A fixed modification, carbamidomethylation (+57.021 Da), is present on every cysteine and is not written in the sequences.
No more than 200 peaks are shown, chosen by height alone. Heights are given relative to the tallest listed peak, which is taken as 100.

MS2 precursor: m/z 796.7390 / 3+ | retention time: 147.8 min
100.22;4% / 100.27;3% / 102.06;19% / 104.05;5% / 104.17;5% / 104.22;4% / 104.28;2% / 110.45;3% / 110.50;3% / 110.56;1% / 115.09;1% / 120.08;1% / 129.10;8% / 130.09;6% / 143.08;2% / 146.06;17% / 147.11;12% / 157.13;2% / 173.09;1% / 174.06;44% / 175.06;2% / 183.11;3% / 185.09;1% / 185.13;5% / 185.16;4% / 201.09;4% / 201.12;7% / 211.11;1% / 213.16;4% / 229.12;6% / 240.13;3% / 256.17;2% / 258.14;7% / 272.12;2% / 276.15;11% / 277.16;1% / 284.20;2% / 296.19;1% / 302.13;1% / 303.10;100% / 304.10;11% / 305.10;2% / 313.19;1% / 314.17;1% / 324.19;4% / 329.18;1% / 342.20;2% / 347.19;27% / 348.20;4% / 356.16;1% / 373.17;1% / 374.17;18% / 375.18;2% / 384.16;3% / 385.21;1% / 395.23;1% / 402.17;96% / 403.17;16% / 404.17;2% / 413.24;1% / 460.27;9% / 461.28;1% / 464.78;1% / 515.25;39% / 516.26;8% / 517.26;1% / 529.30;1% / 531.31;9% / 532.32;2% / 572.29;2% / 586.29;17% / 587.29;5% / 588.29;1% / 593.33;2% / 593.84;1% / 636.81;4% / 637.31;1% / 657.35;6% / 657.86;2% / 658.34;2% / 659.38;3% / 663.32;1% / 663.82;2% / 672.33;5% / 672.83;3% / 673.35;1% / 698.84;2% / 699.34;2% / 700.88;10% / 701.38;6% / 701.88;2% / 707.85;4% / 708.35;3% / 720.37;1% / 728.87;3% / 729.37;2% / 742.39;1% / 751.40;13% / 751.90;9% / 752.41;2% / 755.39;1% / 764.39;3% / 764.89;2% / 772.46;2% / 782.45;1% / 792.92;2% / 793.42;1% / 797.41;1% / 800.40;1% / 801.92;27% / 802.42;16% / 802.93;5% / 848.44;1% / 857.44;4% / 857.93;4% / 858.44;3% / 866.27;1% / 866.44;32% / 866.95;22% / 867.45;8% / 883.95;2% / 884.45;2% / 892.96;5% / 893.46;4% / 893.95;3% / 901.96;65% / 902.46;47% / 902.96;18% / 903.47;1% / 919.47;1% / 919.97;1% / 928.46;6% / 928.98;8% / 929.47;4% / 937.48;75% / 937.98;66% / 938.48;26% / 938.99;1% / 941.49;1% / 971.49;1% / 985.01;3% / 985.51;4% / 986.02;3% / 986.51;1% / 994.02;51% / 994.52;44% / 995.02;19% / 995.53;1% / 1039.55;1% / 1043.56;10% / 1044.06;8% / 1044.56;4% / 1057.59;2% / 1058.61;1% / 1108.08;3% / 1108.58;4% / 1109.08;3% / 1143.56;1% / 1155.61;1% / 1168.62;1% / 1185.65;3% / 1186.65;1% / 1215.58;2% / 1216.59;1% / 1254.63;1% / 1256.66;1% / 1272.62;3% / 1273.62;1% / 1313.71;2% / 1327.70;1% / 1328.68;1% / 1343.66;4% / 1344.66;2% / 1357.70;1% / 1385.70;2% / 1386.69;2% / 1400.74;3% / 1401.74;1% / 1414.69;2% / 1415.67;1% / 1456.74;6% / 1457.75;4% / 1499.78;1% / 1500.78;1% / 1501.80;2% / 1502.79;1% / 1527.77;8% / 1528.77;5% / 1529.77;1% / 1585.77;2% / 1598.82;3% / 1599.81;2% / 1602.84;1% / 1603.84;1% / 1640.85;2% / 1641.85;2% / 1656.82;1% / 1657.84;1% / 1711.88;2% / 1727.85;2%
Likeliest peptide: (ac)-MEVLAAETTSQQERLQAIAEK
Probability: 99%
Runners-up: nothing close
PTMs: acetylation on the N-terminus; Elemental formula: C100H170N28O37S; Theoretical neutral mass: 2387.2002 Da; Mass error: -2.1 ppm; Intensity explained: 87%; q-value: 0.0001; Observed mass: 2387.195 Da
Peaks accounted for: 102.06 immonium E, 104.05 immonium M, 115.09 int(AA-CO), 129.10 y1-H2O, 130.09 y1-NH3, 143.08 int(AA), 146.06 a1, 147.11 y1, 157.13 int(LA-CO), 173.09 int(AE-CO), 174.06 b1, 175.06 b1 M+1, 185.13 int(LA), 185.16 int(VL-CO), 201.09 int(AE), 201.12 int(EV-CO), 211.11 int(EV-H2O), 213.16 int(VL), 229.12 int(EV), 256.17 int(LAA), 258.14 y2-H2O, 272.12 int(AAE), 276.15 y2, 277.16 y2 M+1, 284.20 int(VLA), 302.13 int(AET), 303.10 b2, 304.10 b2 M+1, 313.19 int(LQA), 314.17 int(IAE), 324.19 int(EVL-H2O), 329.18 y3-H2O, 342.20 int(EVL), 347.19 y3, 348.20 y3 M+1, 373.17 int(AAET), 374.17 a3, 375.18 a3 M+1, 384.16 b3-H2O, 385.21 int(LAAE), 402.17 b3, 403.17 b3 M+1, 413.24 int(EVLA), 460.27 y4, 461.28 y4 M+1, 464.78 y8^2, 515.25 b4, 516.26 b4 M+1, 517.26 b4 M+2, 529.30 y9^2, 531.31 y5, 532.32 y5 M+1, 586.29 b5, 587.29 b5 M+1, 588.29 b5 M+2, 593.33 y10^2, 593.84 y10^2 M+1, 659.38 y6, 700.88 y12^2, 701.38 y12^2 M+1, 701.88 y12^2 M+2, 742.39 y13-H2O^2, 751.40 y13^2, 751.90 y13^2 M+1, 752.41 y13^2 M+2, 772.46 y7, 792.92 y14-H2O^2, 793.42 y14-H2O^2 M+1, 801.92 y14^2, 802.42 y14^2 M+1, 802.93 y14^2 M+2, 857.44 y15-H2O^2, 857.93 y15-NH3^2, 858.44 y15-NH3^2 M+1, 866.44 y15^2, 866.95 y15^2 M+1, 867.45 y15^2 M+2, 892.96 y16-H2O^2, 893.46 y16-H2O^2 M+1, 893.95 y16-H2O^2 M+2, 901.96 y16^2, 902.46 y16^2 M+1, 902.96 y16^2 M+2, 903.47 y16^2 M+3, 928.98 y17-NH3^2, 937.48 y17^2, 937.98 y17^2 M+1, 938.48 y17^2 M+2, 938.99 y17^2 M+3, 985.01 y18-H2O^2, 985.51 y18-NH3^2, 986.02 y18-NH3^2 M+1, 986.51 y18-NH3^2 M+2, 994.02 y18^2, 994.52 y18^2 M+1, 995.02 y18^2 M+2, 995.53 y18^2 M+3, 1043.56 y19^2, 1044.06 y19^2 M+1, 1044.56 y19^2 M+2, 1057.59 y9, 1108.08 y20^2, 1108.58 y20^2 M+1, 1109.08 y20^2 M+2, 1185.65 y10, 1186.65 y10 M+1, 1313.71 y11, 1400.74 y12, 1401.74 y12 M+1, 1501.80 y13, 1602.84 y14, 1603.84 y14 M+1

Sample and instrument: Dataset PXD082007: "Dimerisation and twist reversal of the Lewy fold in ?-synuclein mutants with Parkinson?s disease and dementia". The sample comes from Homo sapiens. Sample conditions: material: brain; extract: sarkosyl-insoluble fraction; method: label-free LC-MS/MS, Q Exactive Plus. Enzyme used for proteolysis: trypsin. Spectra were acquired by HCD fragmentation.